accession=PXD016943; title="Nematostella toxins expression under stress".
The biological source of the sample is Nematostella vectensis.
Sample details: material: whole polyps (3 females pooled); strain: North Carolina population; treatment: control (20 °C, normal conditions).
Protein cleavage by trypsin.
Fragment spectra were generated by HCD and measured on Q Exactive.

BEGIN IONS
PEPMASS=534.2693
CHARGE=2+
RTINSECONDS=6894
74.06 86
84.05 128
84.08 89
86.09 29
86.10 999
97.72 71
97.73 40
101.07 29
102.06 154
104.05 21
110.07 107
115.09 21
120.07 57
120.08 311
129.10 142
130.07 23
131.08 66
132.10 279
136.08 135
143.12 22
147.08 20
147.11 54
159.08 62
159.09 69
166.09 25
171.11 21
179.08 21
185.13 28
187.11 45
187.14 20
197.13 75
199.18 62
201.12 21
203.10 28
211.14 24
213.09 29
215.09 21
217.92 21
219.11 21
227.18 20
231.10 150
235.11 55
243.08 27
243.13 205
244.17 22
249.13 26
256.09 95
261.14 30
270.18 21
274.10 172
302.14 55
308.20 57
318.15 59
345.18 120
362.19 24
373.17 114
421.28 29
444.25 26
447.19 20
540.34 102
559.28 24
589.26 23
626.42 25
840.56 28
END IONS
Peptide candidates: {"ASDVVSFTEL": "almost certain"}
Elemental formula: C47H74N10O18
Calculated mass: 1066.5183 Da
Share of listed intensity explained: 65%
From protein: Perilipin (NEMVEDRAFT_v1g237612, A7SZB9)
Residues: 161-170
Organism: Nematostella vectensis
Observed mass: 1066.524 Da
Order not shown by the fragments: A1-S2, V5-S6
Assigned peaks:
T immonium 74.06
E-H2O immonium 84.05
L/I immonium 86.10
E immonium 102.06
F immonium 120.08
a2 131.08
y1 132.10
b2 159.08
int. VS 187.11
int. TE-CO 203.10
int. TE-H2O 213.09
int. TE 231.10
int. SF 235.11
y2-H2O 243.13
int. FT 249.13
b3-H2O 256.09
y2 261.14
b3 274.10
int. SDV 302.14
a4 345.18
y3 362.19
b4 373.17
b6 559.28